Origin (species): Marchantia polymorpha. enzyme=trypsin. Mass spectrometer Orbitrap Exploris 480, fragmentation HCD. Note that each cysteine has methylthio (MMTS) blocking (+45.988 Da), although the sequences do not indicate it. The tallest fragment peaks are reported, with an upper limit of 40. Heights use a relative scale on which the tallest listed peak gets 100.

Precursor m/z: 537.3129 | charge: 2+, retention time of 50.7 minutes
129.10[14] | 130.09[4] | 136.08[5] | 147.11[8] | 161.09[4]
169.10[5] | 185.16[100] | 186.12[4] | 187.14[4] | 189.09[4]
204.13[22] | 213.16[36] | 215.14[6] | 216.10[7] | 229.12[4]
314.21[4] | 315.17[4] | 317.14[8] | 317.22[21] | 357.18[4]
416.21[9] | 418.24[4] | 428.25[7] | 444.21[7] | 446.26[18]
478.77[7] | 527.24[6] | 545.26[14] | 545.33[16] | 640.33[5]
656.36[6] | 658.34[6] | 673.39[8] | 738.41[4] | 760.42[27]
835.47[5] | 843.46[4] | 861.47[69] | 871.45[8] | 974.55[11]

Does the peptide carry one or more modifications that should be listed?
No, none to report.

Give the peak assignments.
{"y1-18": 129.10, "y1-17": 130.09, "y1": 147.11, "int TS-28": 161.09, "a2": 185.16, "y2-18": 186.12, "int LT-28": 187.14, "int TS": 189.09, "y2": 204.13, "b2": 213.16, "int LT": 215.14, "int SQ": 216.10, "int VE": 229.12, "b3": 314.21, "int SQV": 315.17, "int TSQ": 317.14, "y3": 317.22, "int QVE": 357.18, "int TSQV": 416.21, "y4-18": 428.25, "int SQVE": 444.21, "y4": 446.26, "y9-18^2+": 478.77, "y5": 545.33, "y6-17": 656.36, "y6": 673.39, "y7": 760.42, "y8-18": 843.46, "y8": 861.47, "y9": 974.55}

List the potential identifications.
VLTSQVEIGK
Estimated probability: 99%